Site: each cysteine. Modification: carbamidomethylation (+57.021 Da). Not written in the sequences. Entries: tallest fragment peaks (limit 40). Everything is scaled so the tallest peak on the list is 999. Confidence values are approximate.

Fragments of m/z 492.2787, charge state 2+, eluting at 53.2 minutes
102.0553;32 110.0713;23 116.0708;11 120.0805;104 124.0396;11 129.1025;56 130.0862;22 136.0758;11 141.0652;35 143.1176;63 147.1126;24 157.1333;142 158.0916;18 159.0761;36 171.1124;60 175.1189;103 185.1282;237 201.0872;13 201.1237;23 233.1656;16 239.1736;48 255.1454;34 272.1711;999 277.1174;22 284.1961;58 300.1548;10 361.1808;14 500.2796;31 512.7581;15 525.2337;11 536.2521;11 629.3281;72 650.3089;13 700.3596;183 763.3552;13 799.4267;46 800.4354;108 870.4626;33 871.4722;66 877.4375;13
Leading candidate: LAVAELDPR
Confidence in the match: 0.99
Modifications: none | Molecular formula: C43H74N12O14 | Cleavages seen: 7 of 8 | Precursor neutral mass: 982.543 Da
Ions assigned:
175.12: y1
272.17: y2
500.28: y4
629.33: y5
700.36: y6
799.43: y7
870.46: y8
185.13: b2
284.20: b3
158.09: y1-NH3
255.15: y2-NH3
157.13: a2
143.12: internal AV-CO
171.11: internal AV
201.09: internal AE
300.15: internal VAE
102.06: imm. E

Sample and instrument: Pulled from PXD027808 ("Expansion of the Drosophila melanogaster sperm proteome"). Biological source: Drosophila melanogaster. Sample conditions: strain: w1118; material: sperm from seminal vesicles; time: 7 days old; medium: cornmeal medium. Enzyme: trypsin. The instrument was Q Exactive.